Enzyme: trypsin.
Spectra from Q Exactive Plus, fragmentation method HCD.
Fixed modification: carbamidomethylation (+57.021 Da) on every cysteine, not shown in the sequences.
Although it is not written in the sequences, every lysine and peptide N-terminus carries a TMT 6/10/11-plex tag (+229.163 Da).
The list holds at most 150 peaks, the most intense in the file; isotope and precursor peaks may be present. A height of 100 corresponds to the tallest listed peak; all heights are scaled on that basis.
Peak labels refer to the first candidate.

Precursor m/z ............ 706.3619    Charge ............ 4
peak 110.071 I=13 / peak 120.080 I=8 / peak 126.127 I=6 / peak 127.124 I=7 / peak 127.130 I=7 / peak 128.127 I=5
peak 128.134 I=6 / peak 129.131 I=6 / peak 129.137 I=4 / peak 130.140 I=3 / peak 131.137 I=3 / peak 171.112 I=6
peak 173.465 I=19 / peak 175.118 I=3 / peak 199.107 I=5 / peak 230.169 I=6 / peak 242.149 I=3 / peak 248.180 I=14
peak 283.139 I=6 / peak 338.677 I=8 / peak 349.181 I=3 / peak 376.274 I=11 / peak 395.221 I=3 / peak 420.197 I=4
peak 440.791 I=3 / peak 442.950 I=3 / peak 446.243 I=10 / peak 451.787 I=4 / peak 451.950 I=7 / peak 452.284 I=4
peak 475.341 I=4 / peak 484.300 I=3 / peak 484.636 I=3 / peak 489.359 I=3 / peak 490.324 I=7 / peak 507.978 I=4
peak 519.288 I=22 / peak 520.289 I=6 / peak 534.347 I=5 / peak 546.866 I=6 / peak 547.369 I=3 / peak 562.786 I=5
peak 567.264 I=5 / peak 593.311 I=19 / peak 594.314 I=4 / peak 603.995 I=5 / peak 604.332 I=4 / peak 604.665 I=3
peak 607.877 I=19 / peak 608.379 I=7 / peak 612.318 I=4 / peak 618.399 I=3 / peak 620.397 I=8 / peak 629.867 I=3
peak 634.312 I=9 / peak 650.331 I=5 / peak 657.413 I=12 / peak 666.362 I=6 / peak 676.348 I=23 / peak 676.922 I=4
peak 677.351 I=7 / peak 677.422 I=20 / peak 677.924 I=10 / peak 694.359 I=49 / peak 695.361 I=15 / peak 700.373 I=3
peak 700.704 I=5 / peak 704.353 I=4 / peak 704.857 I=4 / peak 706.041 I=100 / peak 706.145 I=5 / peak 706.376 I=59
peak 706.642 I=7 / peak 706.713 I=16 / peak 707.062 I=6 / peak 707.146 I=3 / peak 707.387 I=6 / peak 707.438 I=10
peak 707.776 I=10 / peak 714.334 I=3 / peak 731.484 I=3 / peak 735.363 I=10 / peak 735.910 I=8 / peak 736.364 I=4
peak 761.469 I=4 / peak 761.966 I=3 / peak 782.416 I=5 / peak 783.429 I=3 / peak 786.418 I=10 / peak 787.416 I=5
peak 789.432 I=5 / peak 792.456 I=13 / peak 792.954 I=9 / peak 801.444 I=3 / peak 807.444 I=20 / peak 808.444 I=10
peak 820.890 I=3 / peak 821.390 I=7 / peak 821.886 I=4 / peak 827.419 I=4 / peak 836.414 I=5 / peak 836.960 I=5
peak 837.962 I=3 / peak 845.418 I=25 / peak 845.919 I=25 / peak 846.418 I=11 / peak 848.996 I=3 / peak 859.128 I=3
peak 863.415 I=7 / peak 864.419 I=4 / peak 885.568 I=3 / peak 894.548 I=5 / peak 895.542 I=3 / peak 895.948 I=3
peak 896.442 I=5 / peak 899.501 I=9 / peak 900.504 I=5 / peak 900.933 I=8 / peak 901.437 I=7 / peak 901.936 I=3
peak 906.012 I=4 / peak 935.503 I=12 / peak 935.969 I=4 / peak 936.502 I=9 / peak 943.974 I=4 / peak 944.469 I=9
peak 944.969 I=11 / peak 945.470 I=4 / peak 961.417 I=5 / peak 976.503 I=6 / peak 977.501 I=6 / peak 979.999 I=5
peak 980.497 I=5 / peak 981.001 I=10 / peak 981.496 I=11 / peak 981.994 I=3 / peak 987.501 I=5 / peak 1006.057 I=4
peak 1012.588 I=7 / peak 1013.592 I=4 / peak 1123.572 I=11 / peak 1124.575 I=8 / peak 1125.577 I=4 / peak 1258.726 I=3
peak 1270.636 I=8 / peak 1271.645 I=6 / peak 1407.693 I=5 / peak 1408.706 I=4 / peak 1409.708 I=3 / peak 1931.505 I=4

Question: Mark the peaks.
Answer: y1 +R at 175.118, y3 +SS at 349.181, y5 +GI at 519.288, y6 +N(+0.98) at 634.312, y7 +T at 735.363, y8 +Q at 863.415, y9 +L at 976.503, y10 +F at 1123.572, y11 +F at 1270.636, y12 +H at 1407.693, y12++ at 704.353, y15++ +PGQ at 845.418, y16++ +T at 895.948, y17++ +P at 944.469, b2 +SE at 446.243, b3 +F at 593.311, b4 +T at 694.359, b5 +L at 807.444, b6 +Q at 935.503, y15-H2O++ at 836.414, b4-H2O at 676.348, b5-H2O at 789.432, a4 at 666.362, int GI at 171.112, int PT at 199.107, int LQ at 242.149, int PGQ at 283.139, int PGQH at 420.197, int PGQHF at 567.264, int PGQHFF at 714.334, imm H at 110.071, imm F at 120.080, cleaved tag at 230.169, reporter at 126.127, reporter at 127.124, reporter at 127.130, reporter at 128.127, reporter at 128.134, reporter at 129.131, reporter at 129.137, reporter at 130.140, reporter at 131.137, y5 13C at 520.289, b3 13C at 594.314, b4-H2O 13C at 677.351, b4 13C at 695.361, y12++ 13C at 704.857, y7 13C at 736.364, b5 13C at 808.444, y15++ 13C at 845.919, y15++ 13C2 at 846.418, y8 13C at 864.419, y16++ 13C at 896.442, b6 13C at 936.502, y17++ 13C at 944.969, y17++ 13C2 at 945.470, y9 13C at 977.501, y10 13C at 1124.575, y10 13C2 at 1125.577, y11 13C at 1271.645, y12 13C at 1408.706, y12 13C2 at 1409.708

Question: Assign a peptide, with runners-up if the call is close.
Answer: SEFTLQPTPGQHFFLQTN(+0.98)GISSR 0.99

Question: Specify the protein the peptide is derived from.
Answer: Hydrolase-like protein (CTHT_0049390, G0SB94, Chaetomium thermophilum), residues 109 to 131.